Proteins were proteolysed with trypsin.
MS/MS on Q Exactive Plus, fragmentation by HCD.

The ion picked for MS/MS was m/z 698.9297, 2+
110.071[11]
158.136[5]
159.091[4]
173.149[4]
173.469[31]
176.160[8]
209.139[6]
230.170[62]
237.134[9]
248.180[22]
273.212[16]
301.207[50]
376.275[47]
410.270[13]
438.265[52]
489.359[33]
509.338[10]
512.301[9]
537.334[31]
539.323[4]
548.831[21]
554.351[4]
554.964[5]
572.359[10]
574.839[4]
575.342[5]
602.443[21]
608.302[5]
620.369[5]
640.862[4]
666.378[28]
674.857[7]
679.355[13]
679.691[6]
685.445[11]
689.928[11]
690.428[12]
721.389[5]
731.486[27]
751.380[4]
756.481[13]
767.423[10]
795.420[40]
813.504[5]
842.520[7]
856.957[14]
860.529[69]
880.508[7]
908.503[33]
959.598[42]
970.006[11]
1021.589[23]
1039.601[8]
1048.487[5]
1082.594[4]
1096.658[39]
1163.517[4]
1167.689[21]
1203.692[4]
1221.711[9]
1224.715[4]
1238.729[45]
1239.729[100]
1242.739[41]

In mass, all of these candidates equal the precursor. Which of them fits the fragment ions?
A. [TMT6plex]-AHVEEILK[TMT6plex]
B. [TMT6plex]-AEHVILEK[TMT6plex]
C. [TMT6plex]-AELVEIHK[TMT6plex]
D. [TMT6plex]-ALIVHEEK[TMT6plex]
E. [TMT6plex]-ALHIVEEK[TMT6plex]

The answer is A. In terms of matched b and y ions, the counts are 15 for A, 7 for B, 5 for C, 5 for D and 5 for E.

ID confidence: 99%
Peak labels:
110.071 Imm-H
209.139 HV-CO internal
230.170 cleaved tag
237.134 HV internal
273.212 a(1)+
301.207 b(1)+
376.275 y(1)+
410.270 a(2)+
438.265 b(2)+
489.359 y(2)+
509.338 a(3)+
537.334 b(3)+
548.831 y(7)++
602.443 y(3)+
666.378 b(4)+
689.928 precursor-H2O++
690.428 precursor-H2O++ M+1
731.486 y(4)+
767.423 a(5)+
795.420 b(5)+
842.520 y(5)-H2O+
860.529 y(5)+
880.508 a(6)+
908.503 b(6)+
959.598 y(6)+
1021.589 b(7)+
1096.658 y(7)+